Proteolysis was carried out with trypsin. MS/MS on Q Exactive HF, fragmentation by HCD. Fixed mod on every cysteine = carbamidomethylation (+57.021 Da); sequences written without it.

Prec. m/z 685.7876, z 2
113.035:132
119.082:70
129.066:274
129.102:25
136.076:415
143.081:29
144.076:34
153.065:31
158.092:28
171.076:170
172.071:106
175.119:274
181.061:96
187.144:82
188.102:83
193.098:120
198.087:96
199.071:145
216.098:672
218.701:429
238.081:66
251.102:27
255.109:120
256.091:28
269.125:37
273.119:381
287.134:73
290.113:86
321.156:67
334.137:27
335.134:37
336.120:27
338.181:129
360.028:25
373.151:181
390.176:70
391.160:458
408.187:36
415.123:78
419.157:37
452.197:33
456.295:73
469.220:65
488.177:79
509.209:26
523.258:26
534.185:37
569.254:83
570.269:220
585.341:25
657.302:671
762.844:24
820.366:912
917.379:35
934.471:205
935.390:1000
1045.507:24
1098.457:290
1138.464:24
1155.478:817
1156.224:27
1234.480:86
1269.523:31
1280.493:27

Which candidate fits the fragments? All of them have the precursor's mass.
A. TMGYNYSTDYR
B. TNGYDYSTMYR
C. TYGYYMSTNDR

B. Ion matches (b and y): 5 for A, 12 for B and 2 for C.

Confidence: 99%
Assigned peaks:
immonium Y 136.08
int NG-CO 144.08
y1-NH3 158.09
int NG 172.07
y1 175.12
a2 188.10
b2-H2O 198.09
b2-NH3 199.07
b2 216.10
int YS 251.10
b3-H2O 255.11
b3-NH3 256.09
b3 273.12
y2-NH3 321.16
int NGY 335.13
int GYD 336.12
y2 338.18
b4-NH3 419.16
y3-NH3 452.20
y3 469.22
b5-NH3 534.19
y4 570.27
y5 657.30
y6 820.37
y7-H2O 917.38
y7 935.39
y8 1098.46
y9 1155.48
y10 1269.52